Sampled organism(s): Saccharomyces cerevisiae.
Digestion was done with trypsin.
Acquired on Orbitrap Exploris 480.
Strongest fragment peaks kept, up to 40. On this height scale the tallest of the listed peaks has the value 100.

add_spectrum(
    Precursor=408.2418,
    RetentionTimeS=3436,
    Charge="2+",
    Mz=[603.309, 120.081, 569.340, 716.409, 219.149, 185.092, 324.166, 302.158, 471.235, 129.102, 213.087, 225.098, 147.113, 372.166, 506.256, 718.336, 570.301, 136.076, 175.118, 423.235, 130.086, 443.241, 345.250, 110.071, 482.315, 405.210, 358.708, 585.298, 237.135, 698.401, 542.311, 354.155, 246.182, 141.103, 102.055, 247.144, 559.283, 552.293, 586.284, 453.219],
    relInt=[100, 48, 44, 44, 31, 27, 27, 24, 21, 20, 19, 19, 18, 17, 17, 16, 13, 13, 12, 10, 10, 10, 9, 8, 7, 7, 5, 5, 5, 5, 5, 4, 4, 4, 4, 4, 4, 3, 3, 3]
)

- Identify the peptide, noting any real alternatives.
  VFSHVVK
ID confidence: very strong

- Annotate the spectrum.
  H immonium	110.071
F immonium	120.081
y1-H2O	129.102
y1-NH3	130.086
y1	147.113
a2	219.149
internal SH	225.098
internal HV	237.135
y2	246.182
b2	247.144
internal SHV	324.166
y3	345.250
internal FSH-H2O	354.155
y6²⁺	358.708
internal FSH	372.166
internal SHVV	423.235
a4	443.241
b4-H2O	453.219
b4	471.235
a5	542.311
b5-H2O	552.293
y5	569.340
b5	570.301
y6-H2O	698.401
y6	716.409